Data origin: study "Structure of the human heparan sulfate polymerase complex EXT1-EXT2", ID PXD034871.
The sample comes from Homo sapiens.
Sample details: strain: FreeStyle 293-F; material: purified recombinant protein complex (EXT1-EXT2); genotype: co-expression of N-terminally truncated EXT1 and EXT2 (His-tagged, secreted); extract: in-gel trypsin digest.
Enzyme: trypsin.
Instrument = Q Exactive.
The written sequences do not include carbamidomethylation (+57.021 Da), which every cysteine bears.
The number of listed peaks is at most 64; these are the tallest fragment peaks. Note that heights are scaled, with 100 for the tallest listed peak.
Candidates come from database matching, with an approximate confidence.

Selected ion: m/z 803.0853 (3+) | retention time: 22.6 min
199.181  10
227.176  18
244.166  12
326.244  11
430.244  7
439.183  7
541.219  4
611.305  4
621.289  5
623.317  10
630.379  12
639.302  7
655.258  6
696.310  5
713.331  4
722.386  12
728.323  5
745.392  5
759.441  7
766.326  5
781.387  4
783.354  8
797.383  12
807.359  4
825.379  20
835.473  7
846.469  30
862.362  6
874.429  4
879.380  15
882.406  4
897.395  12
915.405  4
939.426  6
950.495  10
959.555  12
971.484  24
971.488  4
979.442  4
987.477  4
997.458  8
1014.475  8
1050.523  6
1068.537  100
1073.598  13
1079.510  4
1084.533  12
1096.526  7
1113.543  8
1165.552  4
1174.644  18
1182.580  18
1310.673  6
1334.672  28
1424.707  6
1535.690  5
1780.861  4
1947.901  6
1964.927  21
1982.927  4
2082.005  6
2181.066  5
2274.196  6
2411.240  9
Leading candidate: LLVVW[+15.9949]NNQNKNPPEDSLWPK (confidence 85%); something unlisted (confidence 15%)
Calculated monoisotopic mass: 2406.2332 Da
Mass error: +0.4 ppm
Intensity explained: 44%
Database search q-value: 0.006
Protein match: Exostosin-2 (EXT2, Q93063)
Position in protein: 485-504
Species: Homo sapiens
Order taken from the database: N6-Q8, D15-L17, P19-K20
Marked peaks: a2+ at 199.181, b2+ at 227.176, y2+ at 244.166, b3+ at 326.244, y3+ at 430.244, internal PPED at 439.183, internal PPEDSL at 639.302, internal PEDSLW at 728.323, y6+ at 745.392, y7+ at 874.429, y8+ at 971.484, y9-H2O+ at 1050.523, y9+ at 1068.537, y10-NH3+ at 1165.552, y10+ at 1182.580, y11+ at 1310.673, y12+ at 1424.707, y15+ at 1780.861, y16-H2O+ at 1964.927, y16+ at 1982.927, y17+ at 2082.005, y18+ at 2181.066